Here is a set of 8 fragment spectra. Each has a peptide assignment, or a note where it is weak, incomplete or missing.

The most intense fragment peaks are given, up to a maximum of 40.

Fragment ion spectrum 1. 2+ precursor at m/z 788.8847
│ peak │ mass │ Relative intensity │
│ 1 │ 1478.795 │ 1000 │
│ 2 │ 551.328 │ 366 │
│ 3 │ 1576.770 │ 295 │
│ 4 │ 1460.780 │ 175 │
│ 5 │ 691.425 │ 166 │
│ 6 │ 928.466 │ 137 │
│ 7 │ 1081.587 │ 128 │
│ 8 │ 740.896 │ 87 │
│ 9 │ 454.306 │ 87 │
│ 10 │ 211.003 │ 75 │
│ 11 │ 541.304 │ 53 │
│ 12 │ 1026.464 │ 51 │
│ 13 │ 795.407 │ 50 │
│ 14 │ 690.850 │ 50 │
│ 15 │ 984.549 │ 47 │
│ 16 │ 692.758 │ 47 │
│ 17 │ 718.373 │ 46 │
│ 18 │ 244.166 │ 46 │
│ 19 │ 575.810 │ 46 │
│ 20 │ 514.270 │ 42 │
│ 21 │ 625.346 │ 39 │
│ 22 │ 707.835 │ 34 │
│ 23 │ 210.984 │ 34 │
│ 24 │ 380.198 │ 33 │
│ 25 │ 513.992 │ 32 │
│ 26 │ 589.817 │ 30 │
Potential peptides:
1. AGTVS(+79.97)PGK(+4.03)EDPVSSR(+6.02) (prob. 80%)
Fragment matches: 551.328 y5 | 795.407 y7 +ED | 984.549 y9 +GK(+4.03) | 1081.587 y10 +P | 541.304 y10^2 | 1026.464 b10 | 575.810 y11-H3PO4^2 | 625.346 y12-H3PO4^2 | 928.466 b10-H3PO4

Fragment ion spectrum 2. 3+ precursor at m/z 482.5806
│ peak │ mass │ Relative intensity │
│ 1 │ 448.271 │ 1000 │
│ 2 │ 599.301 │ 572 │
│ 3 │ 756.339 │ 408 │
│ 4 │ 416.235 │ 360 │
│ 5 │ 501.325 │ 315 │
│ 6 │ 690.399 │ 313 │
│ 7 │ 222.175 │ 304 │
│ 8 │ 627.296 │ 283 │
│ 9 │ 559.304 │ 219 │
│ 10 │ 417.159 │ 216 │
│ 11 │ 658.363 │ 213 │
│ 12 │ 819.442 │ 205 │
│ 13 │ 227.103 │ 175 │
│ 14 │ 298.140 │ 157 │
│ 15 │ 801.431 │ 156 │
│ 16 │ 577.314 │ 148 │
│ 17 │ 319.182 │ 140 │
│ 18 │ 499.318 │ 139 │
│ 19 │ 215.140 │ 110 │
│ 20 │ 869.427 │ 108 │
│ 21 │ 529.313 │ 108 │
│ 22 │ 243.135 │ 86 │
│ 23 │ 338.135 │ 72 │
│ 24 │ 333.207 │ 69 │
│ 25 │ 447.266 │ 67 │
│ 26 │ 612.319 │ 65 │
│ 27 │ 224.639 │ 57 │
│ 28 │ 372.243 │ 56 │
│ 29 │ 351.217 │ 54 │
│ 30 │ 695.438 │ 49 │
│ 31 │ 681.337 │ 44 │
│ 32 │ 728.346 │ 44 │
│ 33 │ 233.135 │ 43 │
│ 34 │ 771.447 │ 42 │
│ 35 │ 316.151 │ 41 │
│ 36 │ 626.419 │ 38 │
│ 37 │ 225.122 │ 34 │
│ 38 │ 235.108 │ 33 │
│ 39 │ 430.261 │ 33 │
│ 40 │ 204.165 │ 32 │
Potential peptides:
1. SR(+6.02)S(+79.97)PLELEPEAK(+4.03) (prob. 95%)
Bonds covered: 7 of 11; Protein's organism: Homo sapiens
Fragment matches: 222.175 y2 +AK(+4.03) | 351.217 y3 +E | 448.271 y4 +P | 224.639 y4^2 | 577.314 y5 +E | 690.399 y6 +L | 819.442 y7 +E | 417.159 b3 +SR(+6.02)S(+79.97) | 627.296 b5 +PL | 756.339 b6 +E | 869.427 b7 +L | 204.165 y2-H2O | 333.207 y3-H2O | 430.261 y4-H2O | 559.304 y5-H2O | 801.431 y7-H2O | 233.135 b2-NH3 | 319.182 b3-H3PO4 | 416.235 b4-H3PO4 | 658.363 b6-H3PO4 | 771.447 b7-H3PO4 | 599.301 a5 | 728.346 a6 | 215.140 int LE-CO | 225.122 int LE-H2O | 227.103 int EP | 243.135 int LE | 298.140 int PEA

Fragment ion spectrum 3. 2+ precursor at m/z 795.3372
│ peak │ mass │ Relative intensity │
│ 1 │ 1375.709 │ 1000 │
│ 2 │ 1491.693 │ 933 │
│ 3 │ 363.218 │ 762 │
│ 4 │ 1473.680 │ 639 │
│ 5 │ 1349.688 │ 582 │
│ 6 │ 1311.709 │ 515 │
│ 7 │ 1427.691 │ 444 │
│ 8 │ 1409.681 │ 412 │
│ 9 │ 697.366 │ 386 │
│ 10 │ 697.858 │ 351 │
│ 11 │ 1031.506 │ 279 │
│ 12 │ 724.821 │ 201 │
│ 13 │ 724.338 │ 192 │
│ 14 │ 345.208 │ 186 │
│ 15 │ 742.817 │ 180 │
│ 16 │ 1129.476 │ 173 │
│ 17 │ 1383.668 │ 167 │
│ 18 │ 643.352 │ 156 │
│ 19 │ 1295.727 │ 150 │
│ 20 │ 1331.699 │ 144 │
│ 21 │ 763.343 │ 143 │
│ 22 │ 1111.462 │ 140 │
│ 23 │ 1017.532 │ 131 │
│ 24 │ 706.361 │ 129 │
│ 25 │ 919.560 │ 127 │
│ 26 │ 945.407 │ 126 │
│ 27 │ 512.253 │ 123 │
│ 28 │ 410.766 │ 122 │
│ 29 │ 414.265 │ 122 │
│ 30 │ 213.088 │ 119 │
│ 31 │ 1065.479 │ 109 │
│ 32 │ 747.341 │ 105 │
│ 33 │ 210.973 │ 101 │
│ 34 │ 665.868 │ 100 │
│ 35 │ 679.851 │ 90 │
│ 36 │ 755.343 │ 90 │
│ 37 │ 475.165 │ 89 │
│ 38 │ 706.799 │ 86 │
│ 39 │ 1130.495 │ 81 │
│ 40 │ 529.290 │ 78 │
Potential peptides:
1. S(+79.97)GM(+15.99)NSPLR(+6.02)TT(+79.97)PDK(+4.03) (prob. 45%)
2. SGM(+15.99)NS(+79.97)PLR(+6.02)TT(+79.97)PDK(+4.03) (prob. 25%)
The doubt is over which residue is modified.
Fragment matches (top candidate): 363.218 y3 +PDK(+4.03) | 1017.532 y8 | 945.407 b8 | 345.208 y3-H2O | 919.560 y8-H3PO4 | 475.165 b5-H3PO4 | 1129.476 b10-H3PO4 | 763.343 precursor-CH4SO^2

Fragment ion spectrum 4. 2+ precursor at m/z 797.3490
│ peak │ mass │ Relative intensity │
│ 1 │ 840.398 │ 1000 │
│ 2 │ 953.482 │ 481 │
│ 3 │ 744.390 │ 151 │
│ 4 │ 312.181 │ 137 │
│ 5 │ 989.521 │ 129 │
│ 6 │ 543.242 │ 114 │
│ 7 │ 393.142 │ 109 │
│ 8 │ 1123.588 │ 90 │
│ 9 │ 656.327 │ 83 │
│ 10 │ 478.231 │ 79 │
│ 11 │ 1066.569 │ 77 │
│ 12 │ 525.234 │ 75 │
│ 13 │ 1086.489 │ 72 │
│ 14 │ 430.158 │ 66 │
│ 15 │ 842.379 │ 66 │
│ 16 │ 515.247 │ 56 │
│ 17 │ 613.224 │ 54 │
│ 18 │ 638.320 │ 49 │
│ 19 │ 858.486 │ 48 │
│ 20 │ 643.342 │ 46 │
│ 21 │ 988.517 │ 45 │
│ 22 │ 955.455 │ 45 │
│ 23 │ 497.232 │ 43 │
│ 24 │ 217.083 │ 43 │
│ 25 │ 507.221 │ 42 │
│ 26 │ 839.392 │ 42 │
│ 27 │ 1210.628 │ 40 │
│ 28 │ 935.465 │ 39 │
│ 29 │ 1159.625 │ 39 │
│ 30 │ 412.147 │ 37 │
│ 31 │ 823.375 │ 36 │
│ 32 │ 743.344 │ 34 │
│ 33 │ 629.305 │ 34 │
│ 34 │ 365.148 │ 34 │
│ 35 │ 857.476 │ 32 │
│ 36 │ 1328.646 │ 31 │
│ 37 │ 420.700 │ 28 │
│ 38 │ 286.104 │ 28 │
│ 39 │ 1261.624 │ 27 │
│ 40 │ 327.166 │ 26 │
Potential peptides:
1. SES(+79.97)SGILPNTTDMR(+6.02) (prob. 80%)
2. S(+79.97)ESSGILPNTTDMR(+6.02) (prob. 10%)
3. SESS(+79.97)GILPNTTDMR(+6.02) (prob. 5%)
The doubt is over which residue is modified.
Protein's organism: Homo sapiens
Fragment matches (top candidate): 312.181 y2 +MR(+6.02) | 629.305 y5 +TTD | 743.344 y6 +N | 840.398 y7 +P | 420.700 y7^2 | 953.482 y8 +L | 1066.569 y9 +I | 1123.588 y10 +G | 1210.628 y11 +S | 217.083 b2 +SE | 823.375 y7-NH3 | 935.465 y8-H2O | 286.104 b3-H3PO4 | 430.158 b5-H3PO4 | 543.242 b6-H3PO4 | 656.327 b7-H3PO4

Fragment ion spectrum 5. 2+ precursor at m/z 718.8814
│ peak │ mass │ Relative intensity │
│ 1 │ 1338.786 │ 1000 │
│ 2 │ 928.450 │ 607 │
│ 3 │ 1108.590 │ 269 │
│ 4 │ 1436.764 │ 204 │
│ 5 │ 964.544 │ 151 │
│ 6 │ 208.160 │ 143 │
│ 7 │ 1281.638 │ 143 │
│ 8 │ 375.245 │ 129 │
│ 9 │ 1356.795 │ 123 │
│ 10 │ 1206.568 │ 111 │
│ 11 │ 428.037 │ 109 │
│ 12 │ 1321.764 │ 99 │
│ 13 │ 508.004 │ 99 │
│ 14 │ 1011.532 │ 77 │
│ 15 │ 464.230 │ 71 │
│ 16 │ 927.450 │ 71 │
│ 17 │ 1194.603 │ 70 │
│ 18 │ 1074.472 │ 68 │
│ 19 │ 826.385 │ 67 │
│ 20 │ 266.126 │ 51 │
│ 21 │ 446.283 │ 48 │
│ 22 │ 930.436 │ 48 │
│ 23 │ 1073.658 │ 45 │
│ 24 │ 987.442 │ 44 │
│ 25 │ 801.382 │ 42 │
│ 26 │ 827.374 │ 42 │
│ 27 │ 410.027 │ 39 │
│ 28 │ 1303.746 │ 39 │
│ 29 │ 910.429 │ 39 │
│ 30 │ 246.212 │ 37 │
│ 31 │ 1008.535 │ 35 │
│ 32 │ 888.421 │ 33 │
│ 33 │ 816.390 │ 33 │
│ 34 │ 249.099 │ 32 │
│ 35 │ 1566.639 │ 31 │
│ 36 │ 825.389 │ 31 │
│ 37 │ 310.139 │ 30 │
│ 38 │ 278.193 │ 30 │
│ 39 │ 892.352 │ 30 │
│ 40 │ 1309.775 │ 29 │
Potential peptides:
1. HQLGPSLR(+6.02)S(+79.97)PPR(+6.02) (prob. 65%)
2. HQLGPS(+79.97)LR(+6.02)SPPR(+6.02) (prob. 5%)
The doubt is over which residue is modified.
Fragment matches (top candidate): 278.193 y2 +PR(+6.02) | 375.245 y3 +P | 266.126 b2 +HQ | 1073.658 y10-H3PO4 | 249.099 b2-NH3 | 964.544 b9-H3PO4 | 1436.764 precursor

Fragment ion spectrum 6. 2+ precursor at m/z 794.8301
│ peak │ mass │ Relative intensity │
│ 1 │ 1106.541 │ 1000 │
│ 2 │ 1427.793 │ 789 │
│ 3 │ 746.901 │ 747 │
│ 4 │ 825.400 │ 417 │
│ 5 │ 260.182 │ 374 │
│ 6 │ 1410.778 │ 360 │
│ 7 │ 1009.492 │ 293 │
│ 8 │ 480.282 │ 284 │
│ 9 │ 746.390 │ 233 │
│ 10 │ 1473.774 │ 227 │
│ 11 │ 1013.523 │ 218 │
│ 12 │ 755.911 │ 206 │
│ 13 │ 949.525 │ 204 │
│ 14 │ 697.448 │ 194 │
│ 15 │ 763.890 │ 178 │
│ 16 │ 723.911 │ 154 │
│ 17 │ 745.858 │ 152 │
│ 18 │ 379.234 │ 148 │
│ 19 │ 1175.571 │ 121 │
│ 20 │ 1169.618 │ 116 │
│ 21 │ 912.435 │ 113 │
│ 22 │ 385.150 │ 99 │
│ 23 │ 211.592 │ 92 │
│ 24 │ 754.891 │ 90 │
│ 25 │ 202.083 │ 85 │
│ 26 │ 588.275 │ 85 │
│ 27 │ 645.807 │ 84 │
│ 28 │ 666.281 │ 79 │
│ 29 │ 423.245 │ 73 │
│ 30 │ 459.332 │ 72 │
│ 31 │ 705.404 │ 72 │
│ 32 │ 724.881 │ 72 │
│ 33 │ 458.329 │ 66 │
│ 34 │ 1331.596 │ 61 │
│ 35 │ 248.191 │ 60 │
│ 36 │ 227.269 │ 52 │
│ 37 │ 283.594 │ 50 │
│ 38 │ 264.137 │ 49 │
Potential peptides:
1. NSNS(+79.97)PPSPSSMNQR(+6.02) (prob. 99%)
Bonds covered: 6 of 13; Protein's organism: Homo sapiens
Fragment matches: 423.245 y3 +NQR(+6.02) | 825.400 y7 | 912.435 y8 +S | 1009.492 y9 +P | 1106.541 y10 +P | 202.083 b2 +NS | 1175.571 y11-H3PO4 | 385.150 b4-H3PO4 | 666.281 b7-H3PO4

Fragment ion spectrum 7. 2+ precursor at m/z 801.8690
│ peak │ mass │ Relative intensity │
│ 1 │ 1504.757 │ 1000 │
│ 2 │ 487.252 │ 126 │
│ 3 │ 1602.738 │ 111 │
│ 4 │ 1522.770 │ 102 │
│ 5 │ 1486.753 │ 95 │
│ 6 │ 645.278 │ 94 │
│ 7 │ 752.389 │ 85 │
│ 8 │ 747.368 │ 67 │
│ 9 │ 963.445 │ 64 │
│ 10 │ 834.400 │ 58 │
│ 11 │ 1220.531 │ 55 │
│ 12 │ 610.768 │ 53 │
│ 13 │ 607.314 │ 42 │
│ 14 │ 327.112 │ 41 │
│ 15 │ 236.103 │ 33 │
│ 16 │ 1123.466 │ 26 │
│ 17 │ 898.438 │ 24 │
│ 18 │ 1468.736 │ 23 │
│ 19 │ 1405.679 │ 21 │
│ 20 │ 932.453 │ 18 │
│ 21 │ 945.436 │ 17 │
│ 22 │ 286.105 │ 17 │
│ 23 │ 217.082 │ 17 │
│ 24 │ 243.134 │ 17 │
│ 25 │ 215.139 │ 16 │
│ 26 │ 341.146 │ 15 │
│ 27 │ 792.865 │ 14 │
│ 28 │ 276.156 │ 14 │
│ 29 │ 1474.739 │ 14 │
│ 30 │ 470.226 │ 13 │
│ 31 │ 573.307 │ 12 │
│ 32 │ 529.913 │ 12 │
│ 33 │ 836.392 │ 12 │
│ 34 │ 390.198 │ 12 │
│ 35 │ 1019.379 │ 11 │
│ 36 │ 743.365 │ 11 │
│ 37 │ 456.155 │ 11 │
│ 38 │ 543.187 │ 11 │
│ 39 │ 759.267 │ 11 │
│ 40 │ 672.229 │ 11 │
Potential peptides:
1. SLR(+6.02)EDQQS(+79.97)FTGSR(+6.02) (prob. 60%)
Fragment matches: 573.307 y5 | 607.314 b5 | 898.438 y8-H3PO4 | 932.453 b8-H3PO4 | 792.865 precursor-H2O^2 | 1602.738 precursor

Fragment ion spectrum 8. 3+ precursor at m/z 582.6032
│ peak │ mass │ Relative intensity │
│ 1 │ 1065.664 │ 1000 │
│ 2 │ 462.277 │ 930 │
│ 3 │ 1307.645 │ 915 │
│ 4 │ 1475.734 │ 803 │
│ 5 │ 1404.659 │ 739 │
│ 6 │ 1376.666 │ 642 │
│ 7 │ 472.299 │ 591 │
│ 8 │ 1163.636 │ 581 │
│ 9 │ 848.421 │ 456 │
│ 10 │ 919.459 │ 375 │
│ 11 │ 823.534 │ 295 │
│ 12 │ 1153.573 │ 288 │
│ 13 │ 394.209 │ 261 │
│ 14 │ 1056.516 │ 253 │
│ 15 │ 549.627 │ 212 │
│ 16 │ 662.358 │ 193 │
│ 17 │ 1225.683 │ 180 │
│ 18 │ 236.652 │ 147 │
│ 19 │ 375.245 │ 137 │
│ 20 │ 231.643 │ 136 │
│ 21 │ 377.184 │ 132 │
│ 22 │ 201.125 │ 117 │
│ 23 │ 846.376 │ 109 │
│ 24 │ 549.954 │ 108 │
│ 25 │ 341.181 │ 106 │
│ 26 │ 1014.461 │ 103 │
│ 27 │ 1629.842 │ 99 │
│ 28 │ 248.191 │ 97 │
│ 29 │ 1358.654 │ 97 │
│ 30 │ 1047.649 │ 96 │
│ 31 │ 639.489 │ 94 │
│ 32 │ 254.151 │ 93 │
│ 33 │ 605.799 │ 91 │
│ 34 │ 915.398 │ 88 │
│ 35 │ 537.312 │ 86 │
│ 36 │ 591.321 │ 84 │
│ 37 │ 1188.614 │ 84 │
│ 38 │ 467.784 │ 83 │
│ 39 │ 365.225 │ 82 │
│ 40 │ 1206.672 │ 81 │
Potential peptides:
1. ATVS(+79.97)PGPHAGEAEPPSR(+6.02) (prob. 75%)
2. AT(+79.97)VSPGPHAGEAEPPSR(+6.02) (prob. 25%)
The doubt is over which residue is modified.
Protein's organism: Homo sapiens
Fragment matches (top candidate): 365.225 y3 +PSR(+6.02) | 462.277 y4 +P | 231.643 y4^2 | 591.321 y5 +E | 662.358 y6 +A | 848.421 y8 +GE | 919.459 y9 +A | 1056.516 y10 +H | 1153.573 y11 +P | 605.799 y12^2 +G | 1307.645 y13 +P | 1376.666 y14-H3PO4 | 1475.734 y15-H3PO4 | 254.151 b3-H2O | 341.181 b4-H3PO4 | 201.125 int TV

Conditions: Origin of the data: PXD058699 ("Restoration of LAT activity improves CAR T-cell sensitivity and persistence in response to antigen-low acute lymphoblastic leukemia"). Source species: Homo sapiens. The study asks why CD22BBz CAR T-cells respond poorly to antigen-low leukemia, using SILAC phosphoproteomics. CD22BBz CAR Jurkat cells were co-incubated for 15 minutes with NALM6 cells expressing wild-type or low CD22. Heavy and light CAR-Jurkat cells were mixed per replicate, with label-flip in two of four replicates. The proteins were cleaved with trypsin. The peptides were measured on Q Exactive HF-X. Fragments with a clear isotope pattern were recalculated as singly charged ions.